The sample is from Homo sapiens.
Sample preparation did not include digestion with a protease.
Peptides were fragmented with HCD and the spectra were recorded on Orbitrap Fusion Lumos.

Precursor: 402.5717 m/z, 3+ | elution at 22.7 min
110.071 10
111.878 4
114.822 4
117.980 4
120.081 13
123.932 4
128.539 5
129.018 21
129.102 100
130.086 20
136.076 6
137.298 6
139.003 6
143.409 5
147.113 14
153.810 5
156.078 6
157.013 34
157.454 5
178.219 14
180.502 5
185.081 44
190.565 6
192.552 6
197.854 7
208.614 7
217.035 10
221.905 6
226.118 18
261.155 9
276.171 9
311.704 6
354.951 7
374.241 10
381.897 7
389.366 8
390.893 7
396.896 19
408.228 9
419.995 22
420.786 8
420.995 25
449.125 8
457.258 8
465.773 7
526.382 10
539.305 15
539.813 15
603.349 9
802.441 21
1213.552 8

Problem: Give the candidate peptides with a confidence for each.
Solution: KFKAQTQLNK 99%

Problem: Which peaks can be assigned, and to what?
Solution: immonium F at 120.081 | y1-H2O at 129.102 | y1-NH3 at 130.086 | y1 at 147.113 | y2 at 261.155 | b2 at 276.171 | y3 at 374.241 | p-NH3 3+ at 396.896 | b7-NH3 2+ at 408.228 | y8-NH3 2+ at 457.258 | y8 2+ at 465.773 | y9 2+ at 539.305 | y5 at 603.349 | y7 at 802.441

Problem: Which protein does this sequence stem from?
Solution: DNA topoisomerase 2-beta (TOP2B, Q02880), residues 437 to 446.